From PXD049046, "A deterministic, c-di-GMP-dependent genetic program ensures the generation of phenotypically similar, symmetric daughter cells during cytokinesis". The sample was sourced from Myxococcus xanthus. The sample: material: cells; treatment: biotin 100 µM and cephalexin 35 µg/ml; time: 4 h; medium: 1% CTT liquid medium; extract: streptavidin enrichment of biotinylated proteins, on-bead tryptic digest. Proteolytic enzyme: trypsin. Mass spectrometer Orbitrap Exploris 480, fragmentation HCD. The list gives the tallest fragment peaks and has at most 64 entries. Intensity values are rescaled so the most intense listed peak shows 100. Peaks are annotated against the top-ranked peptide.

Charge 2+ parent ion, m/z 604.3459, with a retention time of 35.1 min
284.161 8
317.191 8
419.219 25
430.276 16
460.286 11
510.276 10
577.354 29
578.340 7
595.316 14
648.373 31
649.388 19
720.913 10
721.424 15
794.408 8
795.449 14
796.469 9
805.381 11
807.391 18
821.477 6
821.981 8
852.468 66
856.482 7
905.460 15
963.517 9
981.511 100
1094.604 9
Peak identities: 317.191 is y3; 430.276 is y4; 577.354 is y5; 648.373 is y6; 795.449 is y7; 852.468 is y8; 981.511 is y9; 1094.604 is y10; 963.517 is y9-H2O
Top hit: LLEGFAFLAAR
Match confidence: 99%
PTMs: none
Calculated monoisotopic mass: 1206.6761 Da
Share of listed intensity explained: 58%
Cleavages seen: 8 of 10